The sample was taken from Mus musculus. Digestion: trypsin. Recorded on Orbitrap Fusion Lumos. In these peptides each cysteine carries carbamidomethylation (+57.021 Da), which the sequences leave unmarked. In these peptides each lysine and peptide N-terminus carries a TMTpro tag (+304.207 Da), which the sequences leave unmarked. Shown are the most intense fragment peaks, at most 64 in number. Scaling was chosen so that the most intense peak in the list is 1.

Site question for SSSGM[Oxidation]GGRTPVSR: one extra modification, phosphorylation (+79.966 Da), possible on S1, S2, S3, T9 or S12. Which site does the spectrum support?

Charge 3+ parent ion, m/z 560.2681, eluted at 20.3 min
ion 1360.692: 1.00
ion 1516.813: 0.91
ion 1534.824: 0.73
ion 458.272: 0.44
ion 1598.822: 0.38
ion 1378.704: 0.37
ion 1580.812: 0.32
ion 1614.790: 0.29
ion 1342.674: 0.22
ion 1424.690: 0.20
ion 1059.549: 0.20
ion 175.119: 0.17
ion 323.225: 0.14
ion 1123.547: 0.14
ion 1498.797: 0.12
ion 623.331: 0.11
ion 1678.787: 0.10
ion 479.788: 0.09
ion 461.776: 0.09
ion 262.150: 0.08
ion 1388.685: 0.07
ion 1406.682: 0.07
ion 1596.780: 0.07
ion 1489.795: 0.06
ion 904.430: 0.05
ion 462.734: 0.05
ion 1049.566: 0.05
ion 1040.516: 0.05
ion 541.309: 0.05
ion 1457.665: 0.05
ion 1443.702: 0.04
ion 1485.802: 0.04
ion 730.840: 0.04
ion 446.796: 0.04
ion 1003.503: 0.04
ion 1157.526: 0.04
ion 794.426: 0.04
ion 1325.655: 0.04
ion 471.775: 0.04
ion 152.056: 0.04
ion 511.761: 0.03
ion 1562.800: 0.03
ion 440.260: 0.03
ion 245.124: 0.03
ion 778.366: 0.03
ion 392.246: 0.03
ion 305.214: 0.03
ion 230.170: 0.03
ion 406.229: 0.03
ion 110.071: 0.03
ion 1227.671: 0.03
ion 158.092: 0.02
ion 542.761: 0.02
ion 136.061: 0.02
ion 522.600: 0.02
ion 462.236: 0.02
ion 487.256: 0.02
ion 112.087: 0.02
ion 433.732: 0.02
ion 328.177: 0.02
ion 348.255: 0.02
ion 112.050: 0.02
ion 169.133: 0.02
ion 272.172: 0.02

The modification is on T9: SSSGM[Oxidation]GGRT[Phospho]PVSR. Supporting ion data: y2 at 262.150 and y4 at 458.272. Fit: T9, not S12. On the basis of b4 at 623.331 and b8 at 1040.516, the site that fits is T9, not S3. A modification at T9 accounts for b4 at 623.331 and b8 at 1040.516, whereas one at S2 does not.

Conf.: 99%
Annotated peaks: 175.119 -> y1 | 262.150 -> y2 | 458.272 -> y4 | 392.246 -> b1 | 623.331 -> b4 | 1040.516 -> b8 | 158.092 -> y1-NH3 | 245.124 -> y2-NH3 | 440.260 -> y4-H2O | 541.309 -> y5-H3PO4 | 778.366 -> y6-NH3 | 406.229 -> y8-H3PO4^2+ | 1123.547 -> b9-H3PO4 | 1157.526 -> b9-CH4SO | 1678.787 -> parent | 112.087 -> immonium R-NH3 | 305.214 -> cleaved tag